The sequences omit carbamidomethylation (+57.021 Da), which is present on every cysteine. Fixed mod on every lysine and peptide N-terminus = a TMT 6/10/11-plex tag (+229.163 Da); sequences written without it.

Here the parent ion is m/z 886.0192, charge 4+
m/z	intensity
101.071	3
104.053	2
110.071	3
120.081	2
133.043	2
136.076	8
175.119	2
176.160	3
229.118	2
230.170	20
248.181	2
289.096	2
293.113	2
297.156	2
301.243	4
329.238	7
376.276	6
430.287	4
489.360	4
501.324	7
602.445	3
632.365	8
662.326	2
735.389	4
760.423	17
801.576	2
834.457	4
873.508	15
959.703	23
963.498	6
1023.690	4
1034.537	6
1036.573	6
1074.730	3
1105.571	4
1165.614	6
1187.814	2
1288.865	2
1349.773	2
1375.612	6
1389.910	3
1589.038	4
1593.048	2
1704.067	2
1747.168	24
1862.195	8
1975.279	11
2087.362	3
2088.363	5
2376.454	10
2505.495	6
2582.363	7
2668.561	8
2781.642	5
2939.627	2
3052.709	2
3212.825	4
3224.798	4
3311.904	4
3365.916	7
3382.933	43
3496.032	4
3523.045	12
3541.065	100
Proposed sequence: VTAMQLYECQLIDKTTLDKLLK
Estimated probability: 0.99
Mods: only the fixed ones
Elemental formula: C148[13C]16H278N32[15N]4O44S2
Theoretical neutral mass: 3540.0482 Da
Share of listed intensity explained: 71%
Source protein: Desmoplakin (DSP, P15924)
Measured neutral mass: 3540.048 Da
Fragment annotation: 101.071: imm Q | 104.053: imm M | 133.043: imm C(cam) | 136.076: imm Y | 229.118: int(ID) | 230.170: tag ion | 289.096: int(CQ) | 293.113: int(YE) | 301.243: a1 | 329.238: b1 | 376.276: y1 | 430.287: b2 | 489.360: y2 | 501.324: b3 | 602.445: y3 | 632.365: b4 | 760.423: b5 | 873.508: b6 | 959.703: y4 | 1036.573: b7 | 1074.730: y5 | 1165.614: b8 | 1187.814: y6 | 1288.865: y7 | 1389.910: y8 | 1747.168: y9 | 1862.195: y10 | 1975.279: y11 | 2088.363: y12 | 2376.454: y14 | 2505.495: y15 | 2582.363: b18 | 2668.561: y16 | 2781.642: y17 | 2939.627: b19 | 3052.709: b20 | 3212.825: y21 | 3541.065: parent

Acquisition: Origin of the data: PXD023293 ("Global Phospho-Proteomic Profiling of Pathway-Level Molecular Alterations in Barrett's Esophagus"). Sample species: Homo sapiens. Recorded for this sample: material: esophageal biopsy; multiplexed: Barrett's esophagus, paired adjacent normal and non-Barrett's control biopsies. Digested with trypsin. Mass spectrometer: Q Exactive HF-X. These are deconvoluted peaks, so an ion of higher charge, the precursor included, can appear at its 1+ m/z.